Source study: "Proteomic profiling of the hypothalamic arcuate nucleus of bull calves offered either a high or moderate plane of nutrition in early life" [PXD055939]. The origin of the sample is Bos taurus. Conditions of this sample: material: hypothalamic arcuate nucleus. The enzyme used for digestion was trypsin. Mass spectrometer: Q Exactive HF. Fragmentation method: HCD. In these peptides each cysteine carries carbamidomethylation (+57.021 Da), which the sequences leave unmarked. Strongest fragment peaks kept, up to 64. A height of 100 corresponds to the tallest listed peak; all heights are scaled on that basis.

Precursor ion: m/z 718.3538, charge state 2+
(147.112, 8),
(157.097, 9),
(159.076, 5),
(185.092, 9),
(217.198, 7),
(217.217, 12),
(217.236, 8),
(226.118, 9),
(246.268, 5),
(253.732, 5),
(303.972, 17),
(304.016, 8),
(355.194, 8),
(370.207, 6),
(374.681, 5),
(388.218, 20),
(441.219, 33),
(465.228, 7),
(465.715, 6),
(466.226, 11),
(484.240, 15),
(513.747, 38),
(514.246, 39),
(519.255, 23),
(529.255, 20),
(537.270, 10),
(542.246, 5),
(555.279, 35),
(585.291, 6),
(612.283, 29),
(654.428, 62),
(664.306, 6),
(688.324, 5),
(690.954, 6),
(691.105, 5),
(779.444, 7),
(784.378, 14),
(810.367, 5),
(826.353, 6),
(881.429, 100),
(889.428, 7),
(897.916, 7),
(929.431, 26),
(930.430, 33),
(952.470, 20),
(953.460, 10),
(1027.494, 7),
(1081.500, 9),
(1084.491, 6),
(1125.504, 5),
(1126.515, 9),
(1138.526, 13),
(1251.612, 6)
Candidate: SPLGEAPPGTPPCR
Confidence in the match: 99%
Modifications: only the fixed ones; Monoisotopic mass: 1434.6925 Da; Mass error: +0.3 ppm; Intensity explained: 40%; Backbone bonds with an ion: 7 of 13; Taxon: Bos taurus; Order not shown by the fragments: S1-P2, P8-T10, P11-R14
Peak identities: 881.429: y8, 555.279: b6, 441.219: y8(2+), 529.255: y4, 952.470: y9, 484.240: b5, 784.378: y7, 1138.526: y11, 466.226: b5-18, 537.270: b6-18, 185.092: b2, 157.097: a2, 1081.500: y10, 355.194: b4, 1251.612: y12, 159.076: internal-GT